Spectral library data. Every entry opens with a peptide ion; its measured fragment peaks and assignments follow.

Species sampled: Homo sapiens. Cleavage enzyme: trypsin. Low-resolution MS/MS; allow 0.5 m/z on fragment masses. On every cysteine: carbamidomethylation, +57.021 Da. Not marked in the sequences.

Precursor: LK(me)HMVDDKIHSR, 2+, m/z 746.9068
653.7:100%;
640.6:44% [y5];
652.7:37%;
853.5:37% [b7];
738.5:37%;
854.5:33%;
755.4:30% [y6];
739.4:29%;
729.7:28%;
969.7:28% [y8];
620.2:25%;
632.9:24%;
633.9:24%;
1100.6:23% [y9];
737.9:23% [parent-H2O++];
870.4:21% [y7];
1238.9:21%;
1237.9:19% [y10];
1101.7:17% [y9 isotope];
730.8:15%;
619.4:15% [y10++];
624.0:15%;
728.8:14%;
649.9:13%;
650.9:9%;
667.8:9%;
550.8:9% [y9++];
671.7:9%;
703.5:9%;
1083.9:8%;
672.8:7%;
711.6:7%;
690.5:7% [y11++];
483.3:7%;
670.4:7%;
704.4:6%;
871.7:6%;
651.9:6%;
756.4:6% [y6 isotope];
628.6:6%;
639.9:6%;
641.6:6% [y5 isotope];
705.6:6%;
717.0:6%;
668.5:6%;
727.8:6%;
701.7:6%;
1014.9:5%;
719.8:5%;
981.8:5%;
702.7:5%;
256.2:5% [b2];
659.0:5%;
421.0:5%;
689.9:5%;
1160.7:5%;
410.3:4%;
691.4:4%;
679.9:4%;
262.3:4% [y2];
757.0:4%;
654.8:4%;
720.7:4%;
674.8:4%
Confidence in the match: fairly high